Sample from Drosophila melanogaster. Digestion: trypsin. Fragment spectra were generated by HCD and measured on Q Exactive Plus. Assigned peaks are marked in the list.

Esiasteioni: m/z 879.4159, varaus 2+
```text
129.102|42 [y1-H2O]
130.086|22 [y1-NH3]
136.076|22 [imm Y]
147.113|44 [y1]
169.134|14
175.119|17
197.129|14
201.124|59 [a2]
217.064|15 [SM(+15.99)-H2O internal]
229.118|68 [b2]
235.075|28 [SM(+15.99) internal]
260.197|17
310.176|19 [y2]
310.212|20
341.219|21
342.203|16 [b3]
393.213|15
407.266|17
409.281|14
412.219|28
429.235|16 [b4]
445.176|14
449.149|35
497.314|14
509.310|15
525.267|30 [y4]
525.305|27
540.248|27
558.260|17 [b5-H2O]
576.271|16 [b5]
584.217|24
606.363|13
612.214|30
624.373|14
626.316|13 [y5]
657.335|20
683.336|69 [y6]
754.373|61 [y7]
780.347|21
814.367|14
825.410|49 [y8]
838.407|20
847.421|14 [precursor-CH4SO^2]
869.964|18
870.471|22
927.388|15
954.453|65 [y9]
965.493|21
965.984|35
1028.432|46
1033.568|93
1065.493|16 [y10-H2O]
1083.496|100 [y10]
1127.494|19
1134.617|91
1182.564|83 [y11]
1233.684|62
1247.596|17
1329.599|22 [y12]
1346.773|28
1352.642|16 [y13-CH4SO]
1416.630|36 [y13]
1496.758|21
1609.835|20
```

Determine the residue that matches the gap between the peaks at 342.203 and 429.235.
That is a gap of 87.032, so it matches serine (S) (residue mass 87.032).

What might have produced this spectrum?
EVLSM(+15.99)VEEAAGTSQYK
Reliability: very strong

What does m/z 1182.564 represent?
The annotation at m/z 1182.564 is y11, which stands for the last 11 residues (VEEAAGTSQYK), charge 1+.

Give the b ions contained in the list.
b2, b3, b4 and b5.

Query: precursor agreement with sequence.
The m/z calculates to 879.4167, so the error is -1.0 ppm.